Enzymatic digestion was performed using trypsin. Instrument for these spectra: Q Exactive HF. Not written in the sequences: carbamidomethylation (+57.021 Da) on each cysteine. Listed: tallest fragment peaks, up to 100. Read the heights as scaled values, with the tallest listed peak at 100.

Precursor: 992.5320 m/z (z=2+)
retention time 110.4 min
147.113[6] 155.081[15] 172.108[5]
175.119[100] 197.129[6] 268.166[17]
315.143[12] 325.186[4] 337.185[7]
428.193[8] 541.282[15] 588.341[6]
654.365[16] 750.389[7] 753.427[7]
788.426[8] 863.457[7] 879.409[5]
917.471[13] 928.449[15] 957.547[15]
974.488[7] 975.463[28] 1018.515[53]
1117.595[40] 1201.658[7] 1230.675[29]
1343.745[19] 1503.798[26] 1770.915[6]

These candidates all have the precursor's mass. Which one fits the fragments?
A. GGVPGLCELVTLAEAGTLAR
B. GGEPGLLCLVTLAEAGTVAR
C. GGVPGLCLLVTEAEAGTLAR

C fits best. b and y ions matched to peaks: 6 for A, 1 for B and 10 for C.

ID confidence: confident
Fragment ions: y1 at 175.119 | y10 at 1018.515 | y11 at 1117.595 | y12 at 1230.675 | y14 at 1503.798 | y13 at 1343.745 | internal PGL at 268.166 | internal PGLCLL at 654.365 | internal PGLCL at 541.282 | internal PG at 155.081 | y9 at 917.471 | y8 at 788.426 | internal PGLC at 428.193 | y6 at 588.341 | internal VP at 197.129 | y17 at 1770.915